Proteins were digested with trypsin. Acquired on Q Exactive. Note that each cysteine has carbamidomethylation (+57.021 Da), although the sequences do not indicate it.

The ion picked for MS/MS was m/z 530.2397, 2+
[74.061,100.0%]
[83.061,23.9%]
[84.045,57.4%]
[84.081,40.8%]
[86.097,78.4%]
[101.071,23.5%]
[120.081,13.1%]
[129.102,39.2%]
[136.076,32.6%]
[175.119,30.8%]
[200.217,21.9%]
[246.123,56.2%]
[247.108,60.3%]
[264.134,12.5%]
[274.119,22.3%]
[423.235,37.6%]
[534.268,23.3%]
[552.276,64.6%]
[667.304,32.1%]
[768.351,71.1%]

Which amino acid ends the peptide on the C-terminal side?
That is arginine (R).

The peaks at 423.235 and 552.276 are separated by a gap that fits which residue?
Observed 129.041, residue mass 129.043, matched to glutamate (E).

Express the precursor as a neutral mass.
It comes to 1058.465 Da, via (m/z − 1.00728) × 2.

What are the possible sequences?
#1 QYTDETFR | very high

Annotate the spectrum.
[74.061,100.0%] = imm(T)
[83.061,23.9%] = ?
[84.045,57.4%] = imm(E-H2O)
[84.081,40.8%] = ?
[86.097,78.4%] = ?
[101.071,23.5%] = a1
[120.081,13.1%] = imm(F)
[129.102,39.2%] = ?
[136.076,32.6%] = imm(Y)
[175.119,30.8%] = y1
[200.217,21.9%] = ?
[246.123,56.2%] = ?
[247.108,60.3%] = ?
[264.134,12.5%] = a2
[274.119,22.3%] = b2-H2O
[423.235,37.6%] = y3
[534.268,23.3%] = y4-H2O
[552.276,64.6%] = y4
[667.304,32.1%] = y5
[768.351,71.1%] = y6

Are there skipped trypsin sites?
No, none.